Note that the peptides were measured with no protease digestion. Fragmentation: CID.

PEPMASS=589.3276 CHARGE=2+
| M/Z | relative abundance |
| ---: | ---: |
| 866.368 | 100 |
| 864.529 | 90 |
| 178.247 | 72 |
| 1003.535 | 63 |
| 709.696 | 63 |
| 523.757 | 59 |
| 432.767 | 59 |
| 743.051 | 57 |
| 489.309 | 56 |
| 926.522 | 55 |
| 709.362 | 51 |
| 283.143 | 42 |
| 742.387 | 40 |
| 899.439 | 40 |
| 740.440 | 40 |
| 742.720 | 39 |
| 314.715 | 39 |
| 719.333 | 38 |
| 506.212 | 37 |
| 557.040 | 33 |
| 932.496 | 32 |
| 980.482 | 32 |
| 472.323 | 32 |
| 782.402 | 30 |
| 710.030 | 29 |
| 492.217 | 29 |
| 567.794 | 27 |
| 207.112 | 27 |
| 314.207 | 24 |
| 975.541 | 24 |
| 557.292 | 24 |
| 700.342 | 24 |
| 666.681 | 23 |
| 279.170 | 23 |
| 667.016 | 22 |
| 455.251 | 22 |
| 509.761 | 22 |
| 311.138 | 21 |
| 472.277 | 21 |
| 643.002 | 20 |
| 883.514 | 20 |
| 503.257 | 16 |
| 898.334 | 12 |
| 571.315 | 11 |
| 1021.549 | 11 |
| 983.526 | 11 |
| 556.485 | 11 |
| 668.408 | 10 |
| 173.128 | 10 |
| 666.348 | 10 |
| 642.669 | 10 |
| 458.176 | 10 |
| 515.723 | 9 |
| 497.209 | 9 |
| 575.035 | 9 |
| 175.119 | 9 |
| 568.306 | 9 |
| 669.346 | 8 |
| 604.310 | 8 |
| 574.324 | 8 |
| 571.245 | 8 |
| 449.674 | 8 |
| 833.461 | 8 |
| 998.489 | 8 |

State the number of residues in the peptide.
9 amino acid residues.

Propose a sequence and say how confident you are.
SFWERLLAR (0.99)

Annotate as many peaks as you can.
[(175.119, "y1"), (207.112, "a2"), (314.715, "y5 2+"), (472.277, "y7 2+"), (472.323, "y4"), (740.440, "y6-NH3"), (926.522, "y7-NH3"), (932.496, "b7"), (975.541, "a8"), (1003.535, "b8")]
Likely interfering peptide: FYM(ox)DTSHLF, charge 2, m/z 588.76; its peaks: y2 279.170, b2 311.138, b3 458.176, y4 503.257, y5 604.310, y6 719.333, y7 866.368, b7 898.334